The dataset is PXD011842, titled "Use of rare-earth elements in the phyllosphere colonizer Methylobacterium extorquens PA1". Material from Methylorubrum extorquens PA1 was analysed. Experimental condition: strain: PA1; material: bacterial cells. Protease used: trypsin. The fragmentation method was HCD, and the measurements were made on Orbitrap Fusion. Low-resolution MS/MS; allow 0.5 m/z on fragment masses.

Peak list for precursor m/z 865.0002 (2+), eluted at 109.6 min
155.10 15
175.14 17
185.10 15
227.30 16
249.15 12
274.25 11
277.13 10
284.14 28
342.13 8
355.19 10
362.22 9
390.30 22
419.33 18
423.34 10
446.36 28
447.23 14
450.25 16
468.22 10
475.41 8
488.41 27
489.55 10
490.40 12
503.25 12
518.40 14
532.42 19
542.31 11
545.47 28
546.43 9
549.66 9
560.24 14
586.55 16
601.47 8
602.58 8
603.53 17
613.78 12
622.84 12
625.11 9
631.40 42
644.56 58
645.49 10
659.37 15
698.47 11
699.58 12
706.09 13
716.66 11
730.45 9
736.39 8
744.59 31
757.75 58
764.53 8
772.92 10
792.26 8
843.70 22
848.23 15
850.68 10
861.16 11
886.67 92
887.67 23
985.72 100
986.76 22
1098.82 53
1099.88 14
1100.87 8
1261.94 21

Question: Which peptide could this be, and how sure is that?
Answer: LAGPEYLVEIVVTAVR
Certainty: 99%
Next best: none in contention

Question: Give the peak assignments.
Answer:
- y1, 175.14
- y2, 274.25
- y4, 446.36
- b5, 468.22
- y5, 545.47
- y5 M+1, 546.43
- a6, 603.53
- b6, 631.40
- y6, 644.56
- y6 M+1, 645.49
- b7 or y13 2+, 744.59
- y7, 757.75
- b8, 843.70
- y8, 886.67
- y8 M+1, 887.67
- y9, 985.72
- y9 M+1, 986.76
- y10, 1098.82
- y10 M+1, 1099.88
- y11, 1261.94

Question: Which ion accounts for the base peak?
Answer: m/z 985.72 = y9; the last 9 residues (VEIVVTAVR), charge 1+.

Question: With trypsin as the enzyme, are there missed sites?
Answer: There are none.

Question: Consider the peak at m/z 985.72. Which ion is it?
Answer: m/z 985.72 is y9: the last 9 residues (VEIVVTAVR), charge 1+.